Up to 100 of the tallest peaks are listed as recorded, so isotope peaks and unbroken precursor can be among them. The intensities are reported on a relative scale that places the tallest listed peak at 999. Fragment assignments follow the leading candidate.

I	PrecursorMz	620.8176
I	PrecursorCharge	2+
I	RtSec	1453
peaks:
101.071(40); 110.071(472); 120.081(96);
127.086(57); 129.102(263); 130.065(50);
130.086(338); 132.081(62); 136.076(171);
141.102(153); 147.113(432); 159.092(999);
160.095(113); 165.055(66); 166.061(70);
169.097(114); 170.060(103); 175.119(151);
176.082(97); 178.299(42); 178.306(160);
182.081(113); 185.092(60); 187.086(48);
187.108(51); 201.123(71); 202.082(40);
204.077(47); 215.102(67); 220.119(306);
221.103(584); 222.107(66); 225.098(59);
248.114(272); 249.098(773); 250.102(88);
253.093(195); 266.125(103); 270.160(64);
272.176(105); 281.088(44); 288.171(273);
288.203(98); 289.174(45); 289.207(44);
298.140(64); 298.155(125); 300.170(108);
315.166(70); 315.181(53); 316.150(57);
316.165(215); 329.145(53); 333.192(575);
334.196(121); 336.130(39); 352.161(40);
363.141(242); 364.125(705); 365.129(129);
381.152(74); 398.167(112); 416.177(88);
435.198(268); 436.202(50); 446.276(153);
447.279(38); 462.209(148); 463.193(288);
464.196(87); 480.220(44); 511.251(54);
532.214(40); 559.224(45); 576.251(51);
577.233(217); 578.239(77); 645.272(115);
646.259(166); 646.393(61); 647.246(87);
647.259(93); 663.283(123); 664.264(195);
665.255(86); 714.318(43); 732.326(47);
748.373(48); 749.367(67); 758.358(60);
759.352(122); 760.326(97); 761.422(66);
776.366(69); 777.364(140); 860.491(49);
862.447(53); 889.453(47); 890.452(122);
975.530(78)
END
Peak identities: 147.113: y1+ +K, 333.192: y2+ +W, 446.276: y3+ +L, 646.393: y5+ +SI, 761.422: y6+ +N[+0.9840], 860.491: y7+ +V, 266.125: b2+ +QH, 381.152: b3+ +D, 480.220: b4+ +V, 129.102: y1-H2O+, 130.086: y1-NH3+, 315.181: y2-H2O+, 316.165: y2-NH3+, 248.114: b2-H2O+, 249.098: b2-NH3+, 363.141: b3-H2O+, 364.125: b3-NH3+, 462.209: b4-H2O+, 463.193: b4-NH3+, 577.233: b5-H2O+, 664.264: b6-H2O+, 665.255: b6-NH3+, 101.071: a1+, 187.108: internal DV-CO, 201.123: internal SI, 215.102: internal DV, 225.098: internal HD-CO, 253.093: internal HD, 272.176: internal LW-CO, 298.140: internal N[+0.9840]SI-H2O, 300.170: internal LW, 316.150: internal N[+0.9840]SI, 352.161: internal HDV, 110.071: imm H, 159.092: imm W, 160.095: imm W isotope, 250.102: b2-NH3+ isotope, 334.196: y2+ isotope, 365.129: b3-NH3+ isotope, 447.279: y3+ isotope, 464.196: b4-NH3+ isotope, 578.239: b5-H2O+ isotope
Peptide call: QHDVN[+0.9840]SILWK 90%
Elemental formula: C56H85N15O17
Bond coverage: 7 of 9
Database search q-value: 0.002
Precursor neutral mass: 1239.621 Da

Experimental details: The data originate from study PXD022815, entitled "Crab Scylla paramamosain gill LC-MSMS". Species: Scylla paramamosain. Enzymatic digestion was performed using trypsin. The measurements used Orbitrap Fusion Lumos as the mass spectrometer and HCD for fragmentation.